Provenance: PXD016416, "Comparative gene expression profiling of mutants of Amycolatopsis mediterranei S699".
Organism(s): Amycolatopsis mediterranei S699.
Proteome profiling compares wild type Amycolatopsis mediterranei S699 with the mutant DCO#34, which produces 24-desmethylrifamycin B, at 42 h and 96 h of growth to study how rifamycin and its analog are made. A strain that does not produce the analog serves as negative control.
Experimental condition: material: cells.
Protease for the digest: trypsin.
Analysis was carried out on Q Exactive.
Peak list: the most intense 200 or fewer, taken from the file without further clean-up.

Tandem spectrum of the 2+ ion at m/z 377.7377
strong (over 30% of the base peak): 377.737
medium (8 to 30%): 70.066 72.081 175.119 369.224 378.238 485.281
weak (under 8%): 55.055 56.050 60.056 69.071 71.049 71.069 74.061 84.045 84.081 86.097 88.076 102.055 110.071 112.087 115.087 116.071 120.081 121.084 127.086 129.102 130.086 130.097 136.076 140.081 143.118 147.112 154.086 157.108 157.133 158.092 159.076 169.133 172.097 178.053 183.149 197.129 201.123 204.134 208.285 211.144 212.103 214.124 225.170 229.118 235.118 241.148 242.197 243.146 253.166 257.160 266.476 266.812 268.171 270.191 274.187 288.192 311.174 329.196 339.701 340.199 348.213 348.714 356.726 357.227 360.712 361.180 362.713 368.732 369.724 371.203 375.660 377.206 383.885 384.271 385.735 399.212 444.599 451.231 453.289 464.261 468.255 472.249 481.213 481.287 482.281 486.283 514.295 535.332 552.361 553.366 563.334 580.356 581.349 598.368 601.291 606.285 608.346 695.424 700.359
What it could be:
1. RLPGGVR	75%
2. another sequence or form	25%
Neutral mass: 753.461 Da
Peaks accounted for: 70.066: imm(P), 71.069: imm(P) 13C, 72.081: imm(V), 86.097: imm(L/I), 112.087: imm(R-NH3), 157.108: y1-H2O, 158.092: y1-NH3, 175.119: y1, 183.149: internal LP-CO, 211.144: internal LP, 212.103: internal PGG, 241.148: b5^2, 242.197: a2, 243.146: y5^2, 253.166: b2-NH3, 257.160: y2-NH3, 270.191: b2, 274.187: y2, 368.732: p-H2O^2, 369.224: p-NH3^2, 369.724: p-NH3^2 13C, 371.203: y4-NH3, 377.737: p^2, 378.238: p^2 13C, 453.289: a5, 464.261: b5-NH3, 468.255: y5-NH3, 481.287: b5, 485.281: y5, 486.283: y5 13C, 552.361: a6, 553.366: a6 13C, 563.334: b6-NH3, 580.356: b6, 598.368: y6